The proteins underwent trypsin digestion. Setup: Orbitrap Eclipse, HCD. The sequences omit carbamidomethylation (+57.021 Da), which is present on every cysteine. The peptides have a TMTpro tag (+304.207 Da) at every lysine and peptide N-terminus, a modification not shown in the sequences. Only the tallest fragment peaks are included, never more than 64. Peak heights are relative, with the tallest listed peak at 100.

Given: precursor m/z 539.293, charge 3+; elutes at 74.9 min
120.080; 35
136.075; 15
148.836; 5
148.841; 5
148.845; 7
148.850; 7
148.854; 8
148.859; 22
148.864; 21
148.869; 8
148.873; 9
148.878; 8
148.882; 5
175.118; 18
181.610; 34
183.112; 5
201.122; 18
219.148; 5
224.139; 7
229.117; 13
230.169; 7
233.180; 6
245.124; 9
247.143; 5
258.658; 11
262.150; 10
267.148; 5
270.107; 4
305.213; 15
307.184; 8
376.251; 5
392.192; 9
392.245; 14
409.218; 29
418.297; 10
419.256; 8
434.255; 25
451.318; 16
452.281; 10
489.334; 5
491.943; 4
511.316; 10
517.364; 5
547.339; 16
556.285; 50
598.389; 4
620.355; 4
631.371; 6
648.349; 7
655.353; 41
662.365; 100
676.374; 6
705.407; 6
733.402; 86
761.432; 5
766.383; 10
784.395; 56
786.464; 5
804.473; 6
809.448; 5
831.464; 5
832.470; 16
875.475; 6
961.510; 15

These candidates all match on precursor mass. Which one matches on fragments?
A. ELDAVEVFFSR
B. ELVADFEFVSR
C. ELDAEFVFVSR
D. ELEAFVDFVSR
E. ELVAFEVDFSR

Choose A, ELDAVEVFFSR. Matched b and y ions: 12 for A, 6 for B, 6 for C, 5 for D and 5 for E.

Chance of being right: 99%
What each peak is: y1 +R at 175.118, y2 +S at 262.150, y3 +F at 409.218, y4 +F at 556.285, y5 +V at 655.353, y6 +E at 784.395, b1 +E at 434.255, b2 +L at 547.339, b3 +D at 662.365, b4 +A at 733.402, b5 +V at 832.470, b6 +E at 961.510, y2-NH3 at 245.124, y3-NH3 at 392.192, y6-H2O at 766.383, a4 at 705.407, a5 at 804.473, internal-LD-CO at 201.122, internal-VF-CO at 219.148, internal-LD at 229.117, internal-VF at 247.143, immonium F at 120.080, tag ion at 305.213